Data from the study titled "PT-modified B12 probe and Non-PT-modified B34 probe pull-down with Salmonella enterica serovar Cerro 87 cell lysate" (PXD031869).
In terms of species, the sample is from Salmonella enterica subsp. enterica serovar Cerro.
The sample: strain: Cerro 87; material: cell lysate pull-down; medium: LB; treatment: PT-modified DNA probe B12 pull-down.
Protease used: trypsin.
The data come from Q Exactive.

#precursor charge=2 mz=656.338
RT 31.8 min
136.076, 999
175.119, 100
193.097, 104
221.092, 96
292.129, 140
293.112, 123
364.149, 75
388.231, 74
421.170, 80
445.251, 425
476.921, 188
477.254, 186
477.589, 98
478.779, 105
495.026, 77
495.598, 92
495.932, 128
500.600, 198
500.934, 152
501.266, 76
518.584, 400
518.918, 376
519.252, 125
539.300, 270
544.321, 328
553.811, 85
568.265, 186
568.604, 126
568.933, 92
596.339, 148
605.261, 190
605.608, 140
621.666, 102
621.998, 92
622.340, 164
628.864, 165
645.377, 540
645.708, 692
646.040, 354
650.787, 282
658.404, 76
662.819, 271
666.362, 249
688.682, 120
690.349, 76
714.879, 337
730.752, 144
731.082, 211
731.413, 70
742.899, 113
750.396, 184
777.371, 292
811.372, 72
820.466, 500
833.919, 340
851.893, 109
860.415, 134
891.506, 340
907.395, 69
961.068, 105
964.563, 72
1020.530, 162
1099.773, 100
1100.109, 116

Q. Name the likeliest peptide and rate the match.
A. AGYEAYLVGGGVR
How sure: near certain, 99%

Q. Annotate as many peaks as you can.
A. 136.076 [imm Y], 175.119 [y1+], 292.129 [b3+], 364.149 [int. YEA], 388.231 [y4+], 421.170 [b4+], 445.251 [y5+], 544.321 [y6+], 820.466 [y8+], 891.506 [y9+]

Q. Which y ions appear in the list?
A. y1, y4, y5, y6, y8 and y9.

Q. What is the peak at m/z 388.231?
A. At m/z 388.231 the ion is y4+, which denotes the last 4 residues (GGVR), charge 1+.